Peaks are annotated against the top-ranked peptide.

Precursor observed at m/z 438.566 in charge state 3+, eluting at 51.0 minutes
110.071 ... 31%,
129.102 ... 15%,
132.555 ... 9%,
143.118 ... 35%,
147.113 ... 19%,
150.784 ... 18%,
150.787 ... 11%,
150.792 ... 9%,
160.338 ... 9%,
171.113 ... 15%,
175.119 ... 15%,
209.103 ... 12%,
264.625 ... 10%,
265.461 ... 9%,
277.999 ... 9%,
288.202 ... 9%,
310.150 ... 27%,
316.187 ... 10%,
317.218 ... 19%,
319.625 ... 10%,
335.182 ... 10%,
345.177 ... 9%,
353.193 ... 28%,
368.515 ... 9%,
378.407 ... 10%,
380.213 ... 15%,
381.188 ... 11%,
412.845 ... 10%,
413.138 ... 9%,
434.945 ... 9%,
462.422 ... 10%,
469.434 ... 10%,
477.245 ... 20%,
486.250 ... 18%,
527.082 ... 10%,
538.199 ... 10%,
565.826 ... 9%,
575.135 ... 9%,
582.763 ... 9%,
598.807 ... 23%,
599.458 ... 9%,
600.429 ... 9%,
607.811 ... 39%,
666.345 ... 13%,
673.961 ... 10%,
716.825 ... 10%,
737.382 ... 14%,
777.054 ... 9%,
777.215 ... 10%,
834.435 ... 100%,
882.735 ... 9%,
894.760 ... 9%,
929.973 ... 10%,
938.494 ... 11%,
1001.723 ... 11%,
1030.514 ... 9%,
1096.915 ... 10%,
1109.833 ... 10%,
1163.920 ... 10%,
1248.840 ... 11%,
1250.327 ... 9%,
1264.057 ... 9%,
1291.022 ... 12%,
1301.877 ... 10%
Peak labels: 147.11: y1, 317.22: y3, 666.35: y6, 737.38: y7, 834.44: y8, 486.25: y9^2+, 607.81: y12^2+, 171.11: b2, 129.10: y1-H2O, 477.25: y9-H2O^2+, 598.81: y12-H2O^2+, 143.12: a2, 310.15: internal TAH, 381.19: internal ATAH, 110.07: imm H
Match: VATAHPAFSDGLK
Confidence: 99%
PTMs: none
Calculated monoisotopic mass: 1312.6776 Da
Cleavages seen: 8 of 12
From protein: DJ-1/PfpI domain-containing protein (CHLRE_01g056331v5, A0A2K3E8F4)
Observed mass: 1312.676 Da
Residues whose order the peaks leave open: T3-A4, F8-D10, G11-L12

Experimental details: The sample under study is from Chlamydomonas reinhardtii. Recorded for this sample: material: soluble secretome of mating gametes; extract: SDS-PAGE gel slice, tryptic digest. The digesting enzyme was trypsin. Tandem mass spectra were obtained on Orbitrap Fusion.